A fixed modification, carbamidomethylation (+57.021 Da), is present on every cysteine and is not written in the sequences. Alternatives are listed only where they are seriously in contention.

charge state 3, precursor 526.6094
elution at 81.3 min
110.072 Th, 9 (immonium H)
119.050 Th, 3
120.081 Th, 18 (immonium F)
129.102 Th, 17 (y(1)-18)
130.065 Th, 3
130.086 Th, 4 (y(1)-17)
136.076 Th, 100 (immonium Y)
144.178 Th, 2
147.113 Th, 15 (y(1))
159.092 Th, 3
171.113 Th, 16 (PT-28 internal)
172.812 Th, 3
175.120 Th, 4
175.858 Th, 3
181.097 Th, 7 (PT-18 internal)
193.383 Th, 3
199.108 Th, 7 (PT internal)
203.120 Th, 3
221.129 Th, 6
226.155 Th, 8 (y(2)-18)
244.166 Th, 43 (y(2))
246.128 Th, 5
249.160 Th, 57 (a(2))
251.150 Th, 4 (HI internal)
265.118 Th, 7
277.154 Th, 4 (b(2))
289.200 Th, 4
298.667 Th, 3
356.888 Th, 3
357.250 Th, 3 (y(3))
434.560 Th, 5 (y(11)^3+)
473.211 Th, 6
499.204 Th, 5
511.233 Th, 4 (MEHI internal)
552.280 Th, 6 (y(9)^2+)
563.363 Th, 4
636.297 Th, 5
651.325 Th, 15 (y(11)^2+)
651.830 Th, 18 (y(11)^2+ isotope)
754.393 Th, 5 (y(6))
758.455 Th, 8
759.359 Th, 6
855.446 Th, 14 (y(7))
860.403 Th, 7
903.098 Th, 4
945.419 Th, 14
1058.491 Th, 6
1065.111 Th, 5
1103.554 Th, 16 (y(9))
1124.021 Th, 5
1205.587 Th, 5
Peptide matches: {"IYPTTFTMEHIPK": "99%"}
Mods: none
Monoisotopic mass: 1576.7960 Da
Mass error: +6.6 ppm
Intensity explained: 75%
Taxon: Mus musculus

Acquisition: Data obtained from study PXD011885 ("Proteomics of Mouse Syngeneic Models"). Sample: Mus musculus. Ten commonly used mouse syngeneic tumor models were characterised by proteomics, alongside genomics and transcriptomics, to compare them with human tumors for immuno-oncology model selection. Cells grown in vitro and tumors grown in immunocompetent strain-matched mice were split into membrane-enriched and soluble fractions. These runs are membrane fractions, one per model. Recorded for this sample: strain: F9; tumor type: teratocarcinoma; extract: membrane-enriched fraction. The proteins were cleaved with trypsin. Measured on Q Exactive (HCD).